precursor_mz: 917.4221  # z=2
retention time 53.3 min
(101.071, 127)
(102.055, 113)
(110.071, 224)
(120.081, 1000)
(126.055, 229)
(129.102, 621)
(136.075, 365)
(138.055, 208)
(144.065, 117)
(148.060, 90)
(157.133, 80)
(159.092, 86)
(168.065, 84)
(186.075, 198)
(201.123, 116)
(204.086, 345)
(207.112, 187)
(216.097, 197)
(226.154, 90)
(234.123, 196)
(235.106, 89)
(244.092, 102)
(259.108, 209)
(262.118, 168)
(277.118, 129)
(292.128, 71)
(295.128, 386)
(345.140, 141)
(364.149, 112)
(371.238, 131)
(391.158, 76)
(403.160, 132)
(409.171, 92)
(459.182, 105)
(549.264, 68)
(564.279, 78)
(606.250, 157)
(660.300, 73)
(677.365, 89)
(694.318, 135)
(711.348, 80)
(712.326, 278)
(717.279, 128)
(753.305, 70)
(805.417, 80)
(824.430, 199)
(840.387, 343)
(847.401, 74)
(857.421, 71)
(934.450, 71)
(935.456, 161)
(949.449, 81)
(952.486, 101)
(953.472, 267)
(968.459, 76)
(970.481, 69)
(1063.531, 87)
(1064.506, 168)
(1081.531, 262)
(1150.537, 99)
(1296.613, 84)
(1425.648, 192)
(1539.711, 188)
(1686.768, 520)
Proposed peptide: (+42.01)-SFSGKYQLQSQENFE
How sure: almost certain
PTMs: acetylation on the N-terminus
Error: +4.3 ppm
Species: Homo sapiens
Measured neutral mass: 1832.830 Da
Order not shown by the fragments: S1-F2, G4-K5, S10-Q11
Annotation:
mz,ion
120.081,immonium F
1686.768,b14
295.128,y2
136.075,immonium Y
840.387,b7
712.326,b6
953.472,b8
1081.531,b9
259.108,b2-H2O
216.097,internal QS
234.123,internal NF-CO
1425.648,b12
1539.711,b13
207.112,internal FS-CO
1064.506,b9-NH3
262.118,internal NF
935.456,b8-H2O
345.140,internal SQE
694.318,b6-H2O
403.160,b4-H2O
277.118,b2
101.071,immonium Q
102.055,a1
364.149,b3
459.182,internal SQEN
244.092,internal EN
409.171,y3
148.060,y1
235.106,internal FS
1296.613,b11
391.158,y3-H2O
292.128,internal YQ
753.305,y6
549.264,b5

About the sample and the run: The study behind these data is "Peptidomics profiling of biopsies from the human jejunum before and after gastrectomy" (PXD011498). In terms of species, the sample is from Homo sapiens. Experimental condition: material: jejunum biopsy tissue; extract: peptides, guanidine HCl homogenate, acetonitrile precipitation, HLB solid phase extraction, reduced and alkylated. No protease digestion was performed before the peptides were measured. Spectra were acquired on Q Exactive.